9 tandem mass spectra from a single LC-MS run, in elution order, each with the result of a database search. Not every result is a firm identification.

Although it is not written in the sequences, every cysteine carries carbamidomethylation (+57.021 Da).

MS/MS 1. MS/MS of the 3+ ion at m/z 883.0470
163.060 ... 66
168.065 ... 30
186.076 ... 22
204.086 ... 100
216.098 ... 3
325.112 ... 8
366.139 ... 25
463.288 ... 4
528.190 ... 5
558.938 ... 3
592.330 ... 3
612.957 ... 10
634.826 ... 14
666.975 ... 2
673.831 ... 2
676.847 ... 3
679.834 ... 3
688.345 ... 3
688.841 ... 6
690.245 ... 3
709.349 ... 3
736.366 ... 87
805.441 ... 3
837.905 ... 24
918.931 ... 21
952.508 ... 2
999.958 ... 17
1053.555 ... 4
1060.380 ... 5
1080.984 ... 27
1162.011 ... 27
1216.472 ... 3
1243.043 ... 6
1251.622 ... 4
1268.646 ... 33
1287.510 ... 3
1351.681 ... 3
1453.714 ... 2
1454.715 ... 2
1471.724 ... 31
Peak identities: 463.288 -> y4, 592.330 -> y5 +E, 805.441 -> y7 +NV, 952.508 -> y8 +F, 1053.555 -> y9 +T, 216.098 -> b2 +NT, 168.065 -> ox HexNAc-2H2O, 186.076 -> ox HexNAc-H2O, 204.086 -> ox HexNAc, 366.139 -> ox HexHexNAc, 528.190 -> ox Hex2HexNAc, 558.938 -> Y2^3, 612.957 -> Y3^3, 634.826 -> Y0^2, 666.975 -> Y4^3, 736.366 -> Y1^2, 837.905 -> Y2^2, 918.931 -> Y3^2, 999.958 -> Y4^2, 1080.984 -> Y5^2, 1268.646 -> Y0, 1471.724 -> Y1
Interpretation: N(HexNAc2Hex6)TTFNVESTKK (good)
PTMs: an N-glycan of composition HexNAc2Hex6 on N1 | Chemical formula: C106H175N17O60 | Intensity explained: 76% | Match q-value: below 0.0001 | Observed mass: 2646.119 Da

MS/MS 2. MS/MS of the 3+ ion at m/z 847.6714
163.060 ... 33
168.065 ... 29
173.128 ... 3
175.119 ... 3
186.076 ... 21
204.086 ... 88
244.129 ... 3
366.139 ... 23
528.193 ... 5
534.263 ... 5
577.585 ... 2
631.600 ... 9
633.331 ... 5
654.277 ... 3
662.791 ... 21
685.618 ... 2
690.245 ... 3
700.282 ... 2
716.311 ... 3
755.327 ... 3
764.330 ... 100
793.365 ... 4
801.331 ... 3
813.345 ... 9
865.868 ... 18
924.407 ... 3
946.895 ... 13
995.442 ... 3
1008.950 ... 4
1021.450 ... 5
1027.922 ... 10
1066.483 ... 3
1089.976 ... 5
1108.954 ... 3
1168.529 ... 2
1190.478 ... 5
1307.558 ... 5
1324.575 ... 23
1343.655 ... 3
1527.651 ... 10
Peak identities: 633.331 -> y5, 793.365 -> y6 +C, 924.407 -> y7 +M, 995.442 -> y8 +A, 1066.483 -> y9 +A, 168.065 -> ox HexNAc-2H2O, 186.076 -> ox HexNAc-H2O, 204.086 -> ox HexNAc, 366.139 -> ox HexHexNAc, 528.193 -> ox Hex2HexNAc, 577.585 -> Y2^3, 631.600 -> Y3^3, 662.791 -> Y0^2, 685.618 -> Y4^3, 764.330 -> Y1^2, 865.868 -> Y2^2, 946.895 -> Y3^2, 1027.922 -> Y4^2, 1108.954 -> Y5^2, 1324.575 -> Y0, 1527.651 -> Y1
Interpretation: N(HexNAc2Hex5)GSAAMCHFTTK (good)
PTMs: an N-glycan of composition HexNAc2Hex5 on N1 | Chemical formula: C100H161N19O53S2 | Intensity explained: 80% | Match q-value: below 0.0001 | Observed mass: 2539.992 Da

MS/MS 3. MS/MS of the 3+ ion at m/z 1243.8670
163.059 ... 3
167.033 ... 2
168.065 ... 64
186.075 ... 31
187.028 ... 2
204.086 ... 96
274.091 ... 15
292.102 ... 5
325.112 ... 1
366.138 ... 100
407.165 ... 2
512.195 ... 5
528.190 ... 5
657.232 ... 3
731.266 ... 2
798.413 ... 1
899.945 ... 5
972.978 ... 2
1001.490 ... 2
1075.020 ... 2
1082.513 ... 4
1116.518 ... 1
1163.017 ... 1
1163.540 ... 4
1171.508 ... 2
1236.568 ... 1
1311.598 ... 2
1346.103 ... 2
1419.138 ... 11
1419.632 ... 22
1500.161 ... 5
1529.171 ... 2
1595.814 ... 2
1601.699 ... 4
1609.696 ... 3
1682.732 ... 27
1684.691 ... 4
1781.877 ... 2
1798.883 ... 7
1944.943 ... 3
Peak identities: no assignments
Interpretation: unassigned
Observed mass: 3728.579 Da

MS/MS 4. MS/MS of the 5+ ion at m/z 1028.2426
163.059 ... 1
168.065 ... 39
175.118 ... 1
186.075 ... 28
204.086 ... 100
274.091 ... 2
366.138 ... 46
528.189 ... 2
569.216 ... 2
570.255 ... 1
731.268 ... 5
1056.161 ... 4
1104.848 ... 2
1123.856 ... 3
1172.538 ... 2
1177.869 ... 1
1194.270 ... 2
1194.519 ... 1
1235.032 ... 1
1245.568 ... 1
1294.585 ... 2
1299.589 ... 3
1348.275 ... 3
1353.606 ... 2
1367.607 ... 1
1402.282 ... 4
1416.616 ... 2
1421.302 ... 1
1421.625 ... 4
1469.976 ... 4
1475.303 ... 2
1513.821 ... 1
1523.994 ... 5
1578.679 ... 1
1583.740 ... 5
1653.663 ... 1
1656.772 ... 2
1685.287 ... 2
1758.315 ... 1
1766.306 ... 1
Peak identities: no assignments
Interpretation: none found
Observed mass: 5136.177 Da

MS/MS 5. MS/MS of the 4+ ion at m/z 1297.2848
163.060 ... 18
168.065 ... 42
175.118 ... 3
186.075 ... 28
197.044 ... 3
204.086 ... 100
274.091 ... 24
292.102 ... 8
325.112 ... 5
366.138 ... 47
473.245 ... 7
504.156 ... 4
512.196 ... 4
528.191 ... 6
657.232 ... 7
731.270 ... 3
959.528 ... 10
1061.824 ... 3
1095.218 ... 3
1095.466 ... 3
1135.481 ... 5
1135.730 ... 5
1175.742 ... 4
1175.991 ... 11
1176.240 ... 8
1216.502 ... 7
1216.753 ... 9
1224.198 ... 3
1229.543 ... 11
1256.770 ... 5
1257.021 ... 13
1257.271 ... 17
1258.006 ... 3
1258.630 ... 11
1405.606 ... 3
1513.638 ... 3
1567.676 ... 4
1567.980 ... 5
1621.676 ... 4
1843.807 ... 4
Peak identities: no assignments
Interpretation: no reliable match
Observed mass: 5185.110 Da

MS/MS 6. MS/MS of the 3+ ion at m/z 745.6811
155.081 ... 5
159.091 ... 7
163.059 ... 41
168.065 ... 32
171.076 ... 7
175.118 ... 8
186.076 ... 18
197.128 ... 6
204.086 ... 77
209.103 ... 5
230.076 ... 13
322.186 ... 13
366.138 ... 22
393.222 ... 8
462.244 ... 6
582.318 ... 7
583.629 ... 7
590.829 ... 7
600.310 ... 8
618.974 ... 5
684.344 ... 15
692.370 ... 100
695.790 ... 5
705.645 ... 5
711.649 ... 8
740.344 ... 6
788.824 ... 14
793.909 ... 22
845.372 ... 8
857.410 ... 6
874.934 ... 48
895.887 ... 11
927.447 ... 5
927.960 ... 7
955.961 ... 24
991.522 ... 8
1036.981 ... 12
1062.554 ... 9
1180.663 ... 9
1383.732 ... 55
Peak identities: 175.118 -> y1 +R, 462.244 -> y3 +TW, 322.186 -> b3 +ALH, 393.222 -> b4 +A, 168.065 -> ox HexNAc-2H2O, 186.076 -> ox HexNAc-H2O, 204.086 -> ox HexNAc, 366.138 -> ox HexHexNAc, 583.629 -> Y3^3, 590.829 -> Y0^2, 692.370 -> Y1^2, 793.909 -> Y2^2, 874.934 -> Y3^2, 955.961 -> Y4^2, 1036.981 -> Y5^2, 1180.663 -> Y0, 1383.732 -> Y1, 209.103 -> int(HA), 159.091 -> imm W
Interpretation: ALHALN(HexNAc2Hex4)VTWR (good)
PTMs: an N-glycan of composition HexNAc2Hex4 on N6 | Chemical formula: C94H151N19O43 | Intensity explained: 71% | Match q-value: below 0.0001 | Observed mass: 2234.021 Da

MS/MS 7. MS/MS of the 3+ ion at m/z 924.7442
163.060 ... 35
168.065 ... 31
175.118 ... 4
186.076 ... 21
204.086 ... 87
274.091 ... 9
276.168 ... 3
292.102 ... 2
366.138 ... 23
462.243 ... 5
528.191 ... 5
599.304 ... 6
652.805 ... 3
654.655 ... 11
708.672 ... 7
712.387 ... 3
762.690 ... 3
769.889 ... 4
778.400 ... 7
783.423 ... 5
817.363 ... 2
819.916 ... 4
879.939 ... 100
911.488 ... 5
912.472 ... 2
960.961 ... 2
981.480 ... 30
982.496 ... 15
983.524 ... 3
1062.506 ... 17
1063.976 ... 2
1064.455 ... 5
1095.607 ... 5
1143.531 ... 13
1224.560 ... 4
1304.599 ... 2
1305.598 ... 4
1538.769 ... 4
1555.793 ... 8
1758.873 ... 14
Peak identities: 175.118 -> y1 +R, 276.168 -> y2 +T, 462.243 -> y3 +W, 599.304 -> y4 +H, 712.387 -> y5 +L, 783.423 -> y6 +A, 911.488 -> y7 +Q, 1095.607 -> y9 +LA, 168.065 -> ox HexNAc-2H2O, 186.076 -> ox HexNAc-H2O, 204.086 -> ox HexNAc, 366.138 -> ox HexHexNAc, 528.191 -> ox Hex2HexNAc, 654.655 -> Y2^3, 708.672 -> Y3^3, 762.690 -> Y4^3, 778.400 -> Y0^2, 879.939 -> Y1^2, 981.480 -> Y2^2, 1062.506 -> Y3^2, 1143.531 -> Y4^2, 1224.560 -> Y5^2, 1555.793 -> Y0, 1758.873 -> Y1
Interpretation: SANSTLAQALHWTR, glycosylated (about 1216 Da of glycan, composition uncertain) (good)
Observed mass: 2771.211 Da

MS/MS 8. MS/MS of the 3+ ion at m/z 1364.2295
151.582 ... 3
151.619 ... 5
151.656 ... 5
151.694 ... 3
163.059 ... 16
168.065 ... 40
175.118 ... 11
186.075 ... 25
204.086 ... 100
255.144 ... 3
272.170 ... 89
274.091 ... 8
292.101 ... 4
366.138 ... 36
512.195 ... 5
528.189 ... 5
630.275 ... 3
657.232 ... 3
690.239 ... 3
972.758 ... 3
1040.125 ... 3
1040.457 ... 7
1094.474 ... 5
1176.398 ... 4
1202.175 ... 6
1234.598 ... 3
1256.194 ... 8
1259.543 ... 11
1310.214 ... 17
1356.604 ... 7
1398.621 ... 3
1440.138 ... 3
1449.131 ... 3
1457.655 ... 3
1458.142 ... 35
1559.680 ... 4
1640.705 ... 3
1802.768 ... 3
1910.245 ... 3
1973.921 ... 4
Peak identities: no assignments
Interpretation: not identified
Observed mass: 4089.667 Da

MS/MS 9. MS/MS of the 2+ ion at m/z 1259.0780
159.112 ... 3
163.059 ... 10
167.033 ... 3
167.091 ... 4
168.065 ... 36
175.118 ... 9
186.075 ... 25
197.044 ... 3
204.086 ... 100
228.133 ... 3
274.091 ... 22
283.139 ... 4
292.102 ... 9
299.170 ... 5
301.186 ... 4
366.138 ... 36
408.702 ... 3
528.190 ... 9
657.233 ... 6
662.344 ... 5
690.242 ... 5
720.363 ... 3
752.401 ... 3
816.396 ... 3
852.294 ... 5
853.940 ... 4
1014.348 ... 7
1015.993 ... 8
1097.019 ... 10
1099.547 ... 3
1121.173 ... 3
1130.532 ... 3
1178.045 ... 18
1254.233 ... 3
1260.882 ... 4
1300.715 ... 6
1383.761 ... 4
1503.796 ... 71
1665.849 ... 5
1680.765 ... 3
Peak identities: 175.118 -> y1 +R, 662.344 -> y6, 228.133 -> b2 +LN, 299.170 -> b3 +A, 168.065 -> ox HexNAc-2H2O, 186.075 -> ox HexNAc-H2O, 204.086 -> ox HexNAc, 366.138 -> ox HexHexNAc, 528.190 -> ox Hex2HexNAc, 752.401 -> Y1^2, 853.940 -> Y2^2, 1015.993 -> Y4^2, 1097.019 -> Y5^2, 1300.715 -> Y0, 1503.796 -> Y1
Interpretation: LNAINITSALDR plus an N-glycan near 1216 Da; its composition is open (good)
Observed mass: 2516.141 Da

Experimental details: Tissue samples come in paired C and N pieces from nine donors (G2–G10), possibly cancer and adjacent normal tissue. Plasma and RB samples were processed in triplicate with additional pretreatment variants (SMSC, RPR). Protease used: trypsin. How were the ions fragmented? By HCD.